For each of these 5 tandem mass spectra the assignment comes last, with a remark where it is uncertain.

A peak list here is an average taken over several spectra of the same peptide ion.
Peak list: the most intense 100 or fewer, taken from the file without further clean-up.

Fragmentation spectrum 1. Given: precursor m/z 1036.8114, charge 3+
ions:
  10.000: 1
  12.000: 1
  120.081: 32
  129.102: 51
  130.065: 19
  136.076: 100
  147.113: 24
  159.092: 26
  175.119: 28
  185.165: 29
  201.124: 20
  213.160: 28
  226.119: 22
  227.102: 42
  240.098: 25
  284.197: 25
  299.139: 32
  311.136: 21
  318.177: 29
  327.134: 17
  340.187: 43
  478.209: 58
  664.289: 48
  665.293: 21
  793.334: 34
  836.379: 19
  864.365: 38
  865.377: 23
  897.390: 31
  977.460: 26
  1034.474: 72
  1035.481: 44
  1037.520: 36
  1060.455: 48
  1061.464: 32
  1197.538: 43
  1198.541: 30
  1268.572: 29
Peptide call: YYGFTHQYPELLEQAAYGLAEWC(cam)GNK
Confidence in the match: 0.99
Mods: carbamidomethylation on C23
Share of listed intensity explained: 78%
Fragment annotation:
120.081  imm. F
129.102  y1-H2O
136.076  imm. Y
147.113  y1
159.092  imm. W
227.102  int PE
299.139  a2
318.177  y3
327.134  b2
340.187  int PEL
478.209  y4
664.289  y5
665.293  y5 13C
793.334  y6
864.365  y7
865.377  y7 13C
897.390  b7
977.460  y8
1034.474  y9
1035.481  y9 13C
1060.455  b8
1061.464  b8 13C
1197.538  y10
1198.541  y10 13C
1268.572  y11

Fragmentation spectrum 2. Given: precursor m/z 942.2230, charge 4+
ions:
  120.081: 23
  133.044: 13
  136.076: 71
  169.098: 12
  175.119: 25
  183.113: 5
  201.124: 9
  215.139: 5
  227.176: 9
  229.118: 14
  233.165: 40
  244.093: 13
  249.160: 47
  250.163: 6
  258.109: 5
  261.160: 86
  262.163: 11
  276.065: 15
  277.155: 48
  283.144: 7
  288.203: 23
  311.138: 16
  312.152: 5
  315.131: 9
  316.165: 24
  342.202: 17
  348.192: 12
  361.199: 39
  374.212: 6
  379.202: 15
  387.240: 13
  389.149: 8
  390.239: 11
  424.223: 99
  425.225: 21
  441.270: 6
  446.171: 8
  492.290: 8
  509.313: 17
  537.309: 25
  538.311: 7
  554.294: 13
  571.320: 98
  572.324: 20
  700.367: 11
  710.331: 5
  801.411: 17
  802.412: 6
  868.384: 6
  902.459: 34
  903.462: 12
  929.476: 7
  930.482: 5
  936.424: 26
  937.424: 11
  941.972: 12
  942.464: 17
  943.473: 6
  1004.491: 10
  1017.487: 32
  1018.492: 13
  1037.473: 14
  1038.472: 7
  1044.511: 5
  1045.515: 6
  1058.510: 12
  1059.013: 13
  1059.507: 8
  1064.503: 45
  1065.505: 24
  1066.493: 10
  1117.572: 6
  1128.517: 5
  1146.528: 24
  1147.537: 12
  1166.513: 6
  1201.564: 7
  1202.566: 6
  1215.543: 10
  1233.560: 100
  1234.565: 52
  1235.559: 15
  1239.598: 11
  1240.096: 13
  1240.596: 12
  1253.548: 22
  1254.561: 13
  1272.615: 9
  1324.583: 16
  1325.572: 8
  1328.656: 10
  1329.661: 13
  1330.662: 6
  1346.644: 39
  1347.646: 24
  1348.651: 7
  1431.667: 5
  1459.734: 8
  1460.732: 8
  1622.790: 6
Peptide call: YLAADQVPAFVLPQHPSGVMTLSAAHPVYC(cam)C(cam)PLR
Confidence in the match: 0.90
Mods: carbamidomethylation on C30 and carbamidomethylation on C31
Share of listed intensity explained: 26%
Fragment annotation:
120.081  imm. F
133.044  imm. C(cam)
136.076  imm. Y
175.119  y1
249.160  a2
250.163  a2 13C
258.109  int AAD
277.155  b2
288.203  y2
315.131  int ADQ
316.165  int PAF
348.192  b3
868.384  y6
929.476  b9
930.482  b9 13C
1058.510  y19++
1059.013  y19++ 13C
1059.507  y19++ 13C2
1064.503  y8
1065.505  y8 13C
1066.493  y8 13C2
1201.564  y9
1202.566  y9 13C
1239.598  y22++
1240.096  y22++ 13C
1240.596  y22++ 13C2

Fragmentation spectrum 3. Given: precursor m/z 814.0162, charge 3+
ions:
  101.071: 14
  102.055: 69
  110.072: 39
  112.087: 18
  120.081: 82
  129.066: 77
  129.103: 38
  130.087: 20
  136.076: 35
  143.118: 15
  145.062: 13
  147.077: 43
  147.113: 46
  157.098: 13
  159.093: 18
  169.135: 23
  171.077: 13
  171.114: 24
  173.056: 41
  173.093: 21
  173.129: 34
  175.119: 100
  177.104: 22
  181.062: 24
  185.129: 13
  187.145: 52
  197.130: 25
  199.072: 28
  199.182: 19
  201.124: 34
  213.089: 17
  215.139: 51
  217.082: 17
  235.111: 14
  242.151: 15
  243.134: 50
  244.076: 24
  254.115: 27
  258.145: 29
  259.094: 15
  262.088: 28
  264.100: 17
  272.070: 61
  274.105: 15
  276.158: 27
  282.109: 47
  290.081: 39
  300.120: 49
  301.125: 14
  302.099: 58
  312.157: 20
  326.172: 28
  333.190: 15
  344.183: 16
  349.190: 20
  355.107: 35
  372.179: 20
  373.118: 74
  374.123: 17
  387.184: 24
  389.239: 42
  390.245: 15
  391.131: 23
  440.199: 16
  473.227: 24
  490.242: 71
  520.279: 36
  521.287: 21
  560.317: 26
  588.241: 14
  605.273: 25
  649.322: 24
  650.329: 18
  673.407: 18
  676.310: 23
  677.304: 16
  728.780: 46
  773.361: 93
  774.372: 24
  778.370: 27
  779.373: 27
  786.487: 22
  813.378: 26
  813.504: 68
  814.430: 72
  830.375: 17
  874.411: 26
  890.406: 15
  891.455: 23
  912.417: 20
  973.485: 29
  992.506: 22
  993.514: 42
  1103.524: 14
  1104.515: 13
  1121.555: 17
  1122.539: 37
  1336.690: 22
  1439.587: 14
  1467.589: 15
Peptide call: DGEVTDFNFSGFEVTPADWER with a sodium ion in place of a proton (+21.982 Da); the site is not settled
Confidence in the match: 0.99
Fragment annotation:
102.055  imm. E
112.087  imm. R-NH3
120.081  imm. F
145.062  a2
159.093  imm. W
173.056  b2
175.119  y1
274.105  a3
302.099  b3
387.184  y6++
473.227  y3-NH3
490.242  y3
588.241  y4-NH3
605.273  y4
676.310  y5
677.304  y5 13C
773.361  y6
774.372  y6 13C
830.375  y14-NH3++
874.411  y7
912.417  y15++
973.485  y8
1439.587  a13
1467.589  b13

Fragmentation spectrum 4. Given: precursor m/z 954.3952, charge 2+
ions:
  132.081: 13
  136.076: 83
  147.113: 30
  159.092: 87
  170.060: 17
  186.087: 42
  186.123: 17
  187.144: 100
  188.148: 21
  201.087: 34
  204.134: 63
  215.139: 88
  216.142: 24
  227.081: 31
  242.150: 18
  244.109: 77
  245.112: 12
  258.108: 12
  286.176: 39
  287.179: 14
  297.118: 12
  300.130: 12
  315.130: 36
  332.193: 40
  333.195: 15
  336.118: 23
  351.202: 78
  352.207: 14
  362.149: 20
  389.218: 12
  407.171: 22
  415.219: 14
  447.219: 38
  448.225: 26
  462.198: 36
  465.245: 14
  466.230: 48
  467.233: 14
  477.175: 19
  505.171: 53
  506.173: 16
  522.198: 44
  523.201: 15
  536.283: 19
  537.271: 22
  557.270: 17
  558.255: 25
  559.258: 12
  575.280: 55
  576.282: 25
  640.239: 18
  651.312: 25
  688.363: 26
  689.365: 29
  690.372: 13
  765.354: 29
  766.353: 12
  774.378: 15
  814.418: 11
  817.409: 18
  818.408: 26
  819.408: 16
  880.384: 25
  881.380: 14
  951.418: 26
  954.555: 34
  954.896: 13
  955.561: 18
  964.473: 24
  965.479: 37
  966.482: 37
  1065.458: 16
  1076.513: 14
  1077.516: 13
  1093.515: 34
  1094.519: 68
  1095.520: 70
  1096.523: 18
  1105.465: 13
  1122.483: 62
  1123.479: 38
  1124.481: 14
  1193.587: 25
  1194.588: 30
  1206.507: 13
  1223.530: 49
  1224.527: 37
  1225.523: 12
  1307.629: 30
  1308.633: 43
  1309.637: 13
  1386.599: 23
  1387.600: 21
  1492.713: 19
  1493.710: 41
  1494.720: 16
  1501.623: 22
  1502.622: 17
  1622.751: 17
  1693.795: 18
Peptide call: WGYDYTGNADNNAN(deam)FGK
Confidence in the match: 0.65
Other contenders: WGYDYTGNADNN(deam)ANFGK (0.25); WGYDYTGNADN(deam)NANFGK (0.10)
Positional isomers that this scan does not fully resolve.
Fragment annotation, assuming the first:
136.076  imm. Y
147.113  y1
159.092  imm. W
186.123  y2-H2O
204.134  y2
244.109  b2
245.112  b2 13C
300.130  int NNA
333.195  y3-H2O
336.118  int GYD
351.202  y3
352.207  y3 13C
407.171  b3
448.225  y4-H2O
466.230  y4
467.233  y4 13C
522.198  b4
523.201  b4 13C
537.271  y5
651.312  y6
765.354  y7
766.353  y7 13C
880.384  y8
881.380  y8 13C
951.418  y9
1065.458  y10
1105.465  y11-NH3
1122.483  y11
1123.479  y11 13C
1124.481  y11 13C2
1206.507  y12-NH3
1223.530  y12
1224.527  y12 13C
1225.523  y12 13C2
1386.599  y13
1387.600  y13 13C
1501.623  y14
1502.622  y14 13C

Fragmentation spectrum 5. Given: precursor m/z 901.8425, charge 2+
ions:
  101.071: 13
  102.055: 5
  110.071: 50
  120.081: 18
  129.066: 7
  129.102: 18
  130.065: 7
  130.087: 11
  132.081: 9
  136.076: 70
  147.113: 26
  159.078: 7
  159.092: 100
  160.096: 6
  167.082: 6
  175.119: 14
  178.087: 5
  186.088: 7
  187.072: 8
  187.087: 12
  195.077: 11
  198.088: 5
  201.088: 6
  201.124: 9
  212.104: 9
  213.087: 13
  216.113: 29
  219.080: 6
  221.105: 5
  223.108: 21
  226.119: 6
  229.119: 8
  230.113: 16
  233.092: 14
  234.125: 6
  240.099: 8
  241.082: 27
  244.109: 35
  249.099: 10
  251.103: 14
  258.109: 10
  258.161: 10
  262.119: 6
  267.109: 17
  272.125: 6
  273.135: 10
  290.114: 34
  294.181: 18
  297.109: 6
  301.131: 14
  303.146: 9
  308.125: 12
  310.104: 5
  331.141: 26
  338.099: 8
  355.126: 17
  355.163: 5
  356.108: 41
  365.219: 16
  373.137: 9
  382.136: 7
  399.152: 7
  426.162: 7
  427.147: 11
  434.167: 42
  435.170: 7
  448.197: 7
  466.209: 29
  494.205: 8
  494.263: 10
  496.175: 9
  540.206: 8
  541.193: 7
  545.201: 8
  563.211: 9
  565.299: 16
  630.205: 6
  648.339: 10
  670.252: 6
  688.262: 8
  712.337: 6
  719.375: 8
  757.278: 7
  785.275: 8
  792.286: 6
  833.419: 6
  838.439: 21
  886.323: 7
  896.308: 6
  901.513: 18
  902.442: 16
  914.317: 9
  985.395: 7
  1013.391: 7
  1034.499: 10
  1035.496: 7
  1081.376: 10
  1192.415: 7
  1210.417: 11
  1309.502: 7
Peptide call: YSGWVESSDNDEHYD
Confidence in the match: 0.99
Mods: none
Share of listed intensity explained: 39%
Fragment annotation:
102.055  imm. E
110.071  imm. H
136.076  imm. Y
159.092  imm. W
160.096  imm. W 13C
223.108  a2
233.092  b2-H2O
251.103  b2
290.114  b3-H2O
297.109  y2
308.125  b3
331.141  int SGW
382.136  int DEH
434.167  y3
435.170  y3 13C
466.209  a4
494.205  b4
496.175  int NDEH
541.193  y9++
545.201  y4-H2O
563.211  y4
792.286  y6
1081.376  y9
1192.415  y10-H2O
1210.417  y10
1309.502  y11

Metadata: The biological material was derived from Escherichia coli. Fragmentation method: HCD.